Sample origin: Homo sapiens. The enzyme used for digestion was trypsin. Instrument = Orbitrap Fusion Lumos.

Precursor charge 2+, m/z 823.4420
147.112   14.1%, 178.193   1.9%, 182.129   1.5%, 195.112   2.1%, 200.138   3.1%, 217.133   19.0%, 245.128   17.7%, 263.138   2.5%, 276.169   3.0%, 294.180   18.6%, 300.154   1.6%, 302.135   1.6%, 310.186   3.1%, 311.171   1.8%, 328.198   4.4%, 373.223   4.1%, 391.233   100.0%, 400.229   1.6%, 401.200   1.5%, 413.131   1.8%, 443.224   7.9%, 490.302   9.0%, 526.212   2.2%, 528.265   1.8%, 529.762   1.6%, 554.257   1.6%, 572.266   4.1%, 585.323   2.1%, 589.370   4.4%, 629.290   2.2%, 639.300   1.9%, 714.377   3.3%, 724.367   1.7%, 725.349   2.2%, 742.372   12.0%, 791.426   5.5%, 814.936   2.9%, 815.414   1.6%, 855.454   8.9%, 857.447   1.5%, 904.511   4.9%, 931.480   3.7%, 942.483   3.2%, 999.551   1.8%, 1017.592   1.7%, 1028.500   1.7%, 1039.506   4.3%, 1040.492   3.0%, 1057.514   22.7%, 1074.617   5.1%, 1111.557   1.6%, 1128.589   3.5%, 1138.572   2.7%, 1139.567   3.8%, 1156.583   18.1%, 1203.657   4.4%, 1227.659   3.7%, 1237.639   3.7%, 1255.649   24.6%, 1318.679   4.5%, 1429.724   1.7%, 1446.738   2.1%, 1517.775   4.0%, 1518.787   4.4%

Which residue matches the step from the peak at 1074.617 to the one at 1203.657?
Gap: 129.040 | Match: glutamate (E) | Residue mass: 129.043

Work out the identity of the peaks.
147.112 -> y1, 182.129 -> b2-H2O, 200.138 -> b2, 217.133 -> PF-CO internal, 245.128 -> PF internal, 276.169 -> y2-H2O, 294.180 -> y2, 300.154 -> EGL internal, 302.135 -> SDV internal, 310.186 -> b3-H2O, 311.171 -> b3-NH3, 328.198 -> b3, 373.223 -> y3-H2O, 391.233 -> y3, 401.200 -> SDVV internal, 443.224 -> b4, 490.302 -> y4, 554.257 -> b5-H2O, 572.266 -> b5, 589.370 -> y5, 629.290 -> b6, 714.377 -> a7, 724.367 -> b7-H2O, 725.349 -> b7-NH3, 742.372 -> b7, 791.426 -> y7, 855.454 -> b8, 904.511 -> y8, 942.483 -> b9, 1017.592 -> y9, 1039.506 -> b10-H2O, 1040.492 -> b10-NH3, 1057.514 -> b10, 1074.617 -> y10, 1128.589 -> a11, 1138.572 -> b11-H2O, 1139.567 -> b11-H2O 13C, 1156.583 -> b11, 1203.657 -> y11, 1227.659 -> a12, 1237.639 -> b12-H2O, 1255.649 -> b12, 1318.679 -> y12, 1429.724 -> y13-NH3, 1446.738 -> y13, 1517.775 -> y14, 1518.787 -> y14 13C

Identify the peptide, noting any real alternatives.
{"KAQDEGLLSDVVPFK": "99%"}

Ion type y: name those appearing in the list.
y1, y2, y3, y4, y5, y7, y8, y9, y10, y11, y12, y13 and y14.